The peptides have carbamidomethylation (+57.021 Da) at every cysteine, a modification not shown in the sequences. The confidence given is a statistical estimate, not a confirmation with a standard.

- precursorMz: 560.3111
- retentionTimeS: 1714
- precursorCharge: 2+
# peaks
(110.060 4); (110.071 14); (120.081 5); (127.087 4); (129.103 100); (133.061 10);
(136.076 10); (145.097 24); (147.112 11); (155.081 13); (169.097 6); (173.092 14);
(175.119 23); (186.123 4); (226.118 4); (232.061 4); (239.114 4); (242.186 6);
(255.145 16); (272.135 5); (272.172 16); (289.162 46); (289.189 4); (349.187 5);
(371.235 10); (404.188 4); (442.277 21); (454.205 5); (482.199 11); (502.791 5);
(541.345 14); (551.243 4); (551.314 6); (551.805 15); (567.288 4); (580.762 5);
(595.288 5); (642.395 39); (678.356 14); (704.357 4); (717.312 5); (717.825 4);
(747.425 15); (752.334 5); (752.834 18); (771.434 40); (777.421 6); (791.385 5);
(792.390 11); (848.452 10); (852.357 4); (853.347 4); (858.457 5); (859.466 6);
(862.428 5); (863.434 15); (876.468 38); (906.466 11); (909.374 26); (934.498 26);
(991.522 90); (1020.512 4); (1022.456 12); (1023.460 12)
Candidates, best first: {"KGYETVAVPR": "almost certain, 99%"}
Mods: none
Formula: C50H82N14O15
Share of listed intensity explained: 36%
Backbone bonds with an ion: 8 of 9
Interpreted peaks:
ion	m/z
y_1	175.119
y_2	272.172
y_4	442.277
y_5	541.345
y_6	642.395
y_7	771.434
y_8	934.498
y_9	991.522
b_2	186.123
b_3	349.187
b_8	848.452
y_2-NH3	255.145
b_2-NH3	169.097
Y immonium	136.076

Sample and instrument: Species: Homo sapiens. Fragmentation | HCD.